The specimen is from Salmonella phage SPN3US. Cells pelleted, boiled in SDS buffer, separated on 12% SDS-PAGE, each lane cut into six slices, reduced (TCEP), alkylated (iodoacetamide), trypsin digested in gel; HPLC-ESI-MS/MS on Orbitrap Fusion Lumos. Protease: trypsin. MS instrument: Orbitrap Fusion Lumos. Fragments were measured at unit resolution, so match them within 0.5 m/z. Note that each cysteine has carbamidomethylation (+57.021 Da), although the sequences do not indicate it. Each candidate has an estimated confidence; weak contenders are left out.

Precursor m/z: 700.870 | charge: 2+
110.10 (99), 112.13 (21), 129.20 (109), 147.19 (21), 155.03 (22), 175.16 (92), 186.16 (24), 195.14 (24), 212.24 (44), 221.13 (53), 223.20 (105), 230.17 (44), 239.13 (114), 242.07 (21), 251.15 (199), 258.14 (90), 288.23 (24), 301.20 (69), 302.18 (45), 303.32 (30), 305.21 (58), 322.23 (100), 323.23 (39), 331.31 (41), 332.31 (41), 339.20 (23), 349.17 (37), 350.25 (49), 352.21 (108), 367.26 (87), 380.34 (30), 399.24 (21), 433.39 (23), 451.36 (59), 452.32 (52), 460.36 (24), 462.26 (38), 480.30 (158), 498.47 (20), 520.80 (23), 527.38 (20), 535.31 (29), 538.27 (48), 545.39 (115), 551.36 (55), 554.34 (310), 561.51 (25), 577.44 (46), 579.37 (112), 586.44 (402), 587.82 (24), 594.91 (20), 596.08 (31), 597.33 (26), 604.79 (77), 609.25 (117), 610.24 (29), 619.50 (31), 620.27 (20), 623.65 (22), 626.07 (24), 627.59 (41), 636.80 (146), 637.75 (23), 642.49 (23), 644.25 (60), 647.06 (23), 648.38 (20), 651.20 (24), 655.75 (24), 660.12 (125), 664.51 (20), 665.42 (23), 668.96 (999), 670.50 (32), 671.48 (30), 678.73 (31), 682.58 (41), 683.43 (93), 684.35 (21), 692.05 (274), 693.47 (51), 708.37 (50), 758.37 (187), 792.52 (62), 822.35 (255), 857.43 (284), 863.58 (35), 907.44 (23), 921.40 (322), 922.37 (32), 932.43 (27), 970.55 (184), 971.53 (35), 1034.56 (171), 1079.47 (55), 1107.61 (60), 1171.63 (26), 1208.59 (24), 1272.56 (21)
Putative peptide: KTHLVNVASEM[+15.9949]R (0.99)
Elemental formula: C58H101N19O19S
Calculated monoisotopic mass: 1399.7242 Da
Matched intensity: 39%
Neutral mass: 1399.725 Da
Stretches of unproven order: S9-E10
Assignments:
mz,ion
110.10,immonium H
175.16,y1
212.24,b2-H2O
230.17,b2
305.21,y2-NH3
322.23,y2
339.20,a3
349.17,b3-H2O
350.25,b3-NH3
367.26,b3
462.26,b4-H2O
480.30,b4
538.27,y4
551.36,a5
579.37,b5
586.44,y10^2
609.25,y5
610.24,y5+i
636.80,y11^2
665.42,a6
692.05,p-H2O^2
693.47,b6
708.37,y6
792.52,b7
822.35,y7
863.58,b8
921.40,y8
922.37,y8+i
1034.56,y9
1171.63,y10
1208.59,b11-H2O
1272.56,y11